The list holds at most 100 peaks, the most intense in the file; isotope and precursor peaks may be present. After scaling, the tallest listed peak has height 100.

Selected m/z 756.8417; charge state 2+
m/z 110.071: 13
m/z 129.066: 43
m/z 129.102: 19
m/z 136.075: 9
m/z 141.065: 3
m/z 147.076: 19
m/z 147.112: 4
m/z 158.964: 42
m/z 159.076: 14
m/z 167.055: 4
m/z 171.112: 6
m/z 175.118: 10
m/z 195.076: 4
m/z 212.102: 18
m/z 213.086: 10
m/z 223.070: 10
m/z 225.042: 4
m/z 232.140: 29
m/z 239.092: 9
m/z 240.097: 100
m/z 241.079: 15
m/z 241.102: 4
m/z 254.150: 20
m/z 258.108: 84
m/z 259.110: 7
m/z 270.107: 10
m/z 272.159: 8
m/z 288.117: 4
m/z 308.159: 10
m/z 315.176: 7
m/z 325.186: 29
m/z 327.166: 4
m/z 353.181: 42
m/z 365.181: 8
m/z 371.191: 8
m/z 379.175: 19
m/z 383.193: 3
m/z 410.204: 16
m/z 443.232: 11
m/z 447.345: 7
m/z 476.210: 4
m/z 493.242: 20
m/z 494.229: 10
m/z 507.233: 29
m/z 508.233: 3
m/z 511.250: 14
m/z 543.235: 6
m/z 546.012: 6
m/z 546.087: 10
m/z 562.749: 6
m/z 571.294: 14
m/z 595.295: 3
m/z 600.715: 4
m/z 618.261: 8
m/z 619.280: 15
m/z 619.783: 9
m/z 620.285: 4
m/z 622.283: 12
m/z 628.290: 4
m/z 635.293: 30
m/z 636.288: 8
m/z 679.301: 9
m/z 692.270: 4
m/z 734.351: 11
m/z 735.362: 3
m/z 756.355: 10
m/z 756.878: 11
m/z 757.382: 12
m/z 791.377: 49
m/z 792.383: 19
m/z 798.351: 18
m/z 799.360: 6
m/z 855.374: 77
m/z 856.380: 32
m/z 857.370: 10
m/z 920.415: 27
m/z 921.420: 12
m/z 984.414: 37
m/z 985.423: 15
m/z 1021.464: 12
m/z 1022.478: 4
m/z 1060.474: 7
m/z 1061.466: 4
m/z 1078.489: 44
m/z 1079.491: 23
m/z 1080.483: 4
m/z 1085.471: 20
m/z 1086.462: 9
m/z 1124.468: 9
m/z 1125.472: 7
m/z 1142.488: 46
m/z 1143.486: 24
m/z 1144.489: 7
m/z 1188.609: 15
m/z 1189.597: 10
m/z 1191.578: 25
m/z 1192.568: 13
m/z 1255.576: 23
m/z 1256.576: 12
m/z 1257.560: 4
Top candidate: EQLGTEGYQQM(+15.99)GR
ID confidence: confident
Mods: oxidation on M11
Formula: C61H97N19O24S
Monoisotopic mass: 1511.6675 Da
Intensity explained: 71%
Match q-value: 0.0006
Precursor neutral mass: 1511.669 Da
Residues the ladder does not order: E1-Q2
Interpreted peaks: {"175.118": "y1", "232.140": "y2", "379.175": "y3", "507.233": "y4", "635.293": "y5", "798.351": "y6", "855.374": "y7", "984.414": "y8", "1085.471": "y9", "543.235": "y9++", "1142.488": "y10", "1255.576": "y11", "628.290": "y11++", "258.108": "b2", "371.191": "b3", "315.176": "y3-CH4SO", "443.232": "y4-CH4SO", "571.294": "y5-CH4SO", "618.261": "y5-NH3", "734.351": "y6-CH4SO", "791.377": "y7-CH4SO", "920.415": "y8-CH4SO", "1021.464": "y9-CH4SO", "1078.489": "y10-CH4SO", "1124.468": "y10-H2O", "562.749": "y10-H2O++", "1191.578": "y11-CH4SO", "619.280": "y11-H2O++", "240.097": "b2-H2O", "241.079": "b2-NH3", "353.181": "b3-H2O", "410.204": "b4-H2O", "511.250": "b5-H2O", "141.065": "int(GT-H2O)", "159.076": "int(GT)", "171.112": "int(LG)", "254.150": "int(LGT-H2O)", "270.107": "int(GTE-H2O)", "272.159": "int(LGT)", "288.117": "int(GTE)", "136.075": "immonium Y", "241.102": "b2-H2O iso1", "259.110": "b2 iso1", "508.233": "y4 iso1", "619.783": "y11-H2O++ iso1", "620.285": "y11-H2O++ iso2", "792.383": "y7-CH4SO iso1", "799.360": "y6 iso1", "856.380": "y7 iso1", "921.420": "y8-CH4SO iso1", "985.423": "y8 iso1", "1079.491": "y10-CH4SO iso1", "1125.472": "y10-H2O iso1", "1143.486": "y10 iso1", "1144.489": "y10 iso2", "1256.576": "y11 iso1"}

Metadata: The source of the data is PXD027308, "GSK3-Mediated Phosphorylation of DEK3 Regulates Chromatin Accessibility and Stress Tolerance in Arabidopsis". The origin of the sample is Arabidopsis thaliana. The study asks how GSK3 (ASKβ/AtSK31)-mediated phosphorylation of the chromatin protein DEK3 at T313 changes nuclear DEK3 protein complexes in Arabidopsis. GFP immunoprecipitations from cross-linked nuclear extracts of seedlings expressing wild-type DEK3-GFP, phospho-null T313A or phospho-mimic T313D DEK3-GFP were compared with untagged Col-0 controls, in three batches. 10-day-old seedlings formaldehyde cross-linked; nuclei isolated, chromatin sonicated; anti-GFP immunoprecipitation; glycine elution, trypsin digestion; nanoLC (UltiMate 3000, 2 h gradient) on Q Exactive. The sample: material: seedling nuclei; time: 10 days old; genotype: DEK3 T313D-GFP (phospho-mimic); treatment: GFP immunoprecipitation; extract: anti-GFP pull-down of cross-linked nuclear extract. Digestion enzyme: trypsin. Acquisition: HCD on Q Exactive.